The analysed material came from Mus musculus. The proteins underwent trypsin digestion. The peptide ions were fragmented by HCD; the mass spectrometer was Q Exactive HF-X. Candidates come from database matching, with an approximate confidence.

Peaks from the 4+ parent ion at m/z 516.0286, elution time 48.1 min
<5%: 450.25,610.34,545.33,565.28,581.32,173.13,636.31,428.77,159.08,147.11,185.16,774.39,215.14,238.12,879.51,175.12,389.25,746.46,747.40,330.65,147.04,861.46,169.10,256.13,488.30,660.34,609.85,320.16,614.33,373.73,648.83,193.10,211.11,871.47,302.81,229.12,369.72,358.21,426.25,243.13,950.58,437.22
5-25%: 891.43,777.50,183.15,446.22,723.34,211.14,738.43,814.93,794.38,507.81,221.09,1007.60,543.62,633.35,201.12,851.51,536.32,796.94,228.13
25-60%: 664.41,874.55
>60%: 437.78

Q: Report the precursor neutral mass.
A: From (m/z − 1.00728) × 4 we get 2060.085 Da.

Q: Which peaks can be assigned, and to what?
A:
  175.12 y1+
  193.10 a2+
  221.09 b2+
  238.12 internal PAS-H2O
  256.13 internal PAS
  320.16 b3+
  437.22 y8-H2O++
  446.22 y8++
  450.25 y3+
  543.62 y15+++
  581.32 y16+++
  633.35 y18+++
  636.31 y5+
  723.34 y6+
  794.38 y7+
  814.93 y15++
  871.47 y16++
  891.43 y8+

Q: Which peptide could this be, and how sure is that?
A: YGVLPDRGIAKPASADFQR
Match probability: 99%

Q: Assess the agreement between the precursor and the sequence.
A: The m/z should be 516.0274 in theory, so the error is +2.4 ppm.

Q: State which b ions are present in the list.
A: b2 and b3.

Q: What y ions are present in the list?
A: y1, y3, y5, y6, y7, y8, y15, y16 and y18.